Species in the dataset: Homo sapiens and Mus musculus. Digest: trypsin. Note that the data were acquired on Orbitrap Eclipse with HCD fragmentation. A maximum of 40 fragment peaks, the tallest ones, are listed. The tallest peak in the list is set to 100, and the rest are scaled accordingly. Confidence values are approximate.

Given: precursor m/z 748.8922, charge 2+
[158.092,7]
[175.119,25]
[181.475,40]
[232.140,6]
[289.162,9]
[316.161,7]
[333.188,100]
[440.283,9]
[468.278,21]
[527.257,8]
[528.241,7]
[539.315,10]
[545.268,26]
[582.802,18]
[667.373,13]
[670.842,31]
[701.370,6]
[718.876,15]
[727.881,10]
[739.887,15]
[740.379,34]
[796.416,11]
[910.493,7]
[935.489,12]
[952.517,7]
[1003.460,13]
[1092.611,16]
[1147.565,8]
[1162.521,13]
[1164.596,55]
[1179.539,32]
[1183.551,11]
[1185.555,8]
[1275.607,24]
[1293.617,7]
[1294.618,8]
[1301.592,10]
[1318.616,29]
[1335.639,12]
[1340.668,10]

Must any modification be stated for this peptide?
Yes. To report: a TMTpro tag on the N-terminus.

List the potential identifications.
{"(+304.21)-YAQERPDTGR": "almost certain, 99%"}

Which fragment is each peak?
158.092: y1-NH3
175.119: y1
232.140: y2
316.161: y3-NH3
333.188: y3
440.283: a1
468.278: b1
527.257: y5-H2O
528.241: y5-NH3
539.315: b2
545.268: y5
582.802: b7++
667.373: b3
701.370: y6
739.887: precursor-H2O++
740.379: precursor-NH3++
796.416: b4
935.489: b5-NH3
952.517: b5
1147.565: b7-NH3
1164.596: b7

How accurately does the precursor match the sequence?
Compared with the calculated m/z (748.8925), the error amounts to -0.4 ppm.

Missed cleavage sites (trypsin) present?
Missed cleavages: none.

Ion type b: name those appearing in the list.
b1, b2, b3, b4, b5 and b7.